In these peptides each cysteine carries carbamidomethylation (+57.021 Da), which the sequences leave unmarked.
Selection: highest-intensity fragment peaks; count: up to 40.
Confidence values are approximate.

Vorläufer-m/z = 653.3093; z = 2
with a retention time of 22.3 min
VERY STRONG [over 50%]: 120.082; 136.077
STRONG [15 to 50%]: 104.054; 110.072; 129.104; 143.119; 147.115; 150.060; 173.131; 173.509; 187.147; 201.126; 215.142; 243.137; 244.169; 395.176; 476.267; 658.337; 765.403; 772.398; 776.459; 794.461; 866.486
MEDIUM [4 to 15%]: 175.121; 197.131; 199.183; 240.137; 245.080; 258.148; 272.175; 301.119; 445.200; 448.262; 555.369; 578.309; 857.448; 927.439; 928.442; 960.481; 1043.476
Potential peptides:
1. SLEDLGAGDQGIM	0.60
Neutral mass: 1304.604 Da
Assigned peaks:
104.054,immonium M
150.060,y1
173.131,a2
201.126,b2
445.200,b4
1043.476,b11

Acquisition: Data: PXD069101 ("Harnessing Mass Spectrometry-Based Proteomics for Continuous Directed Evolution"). Sample species: Saccharomyces cerevisiae. Sample conditions: method: nano C18 LC, Orbitrap Fusion DDA, label-free. The digestion used trypsin. Peptides were fragmented with HCD.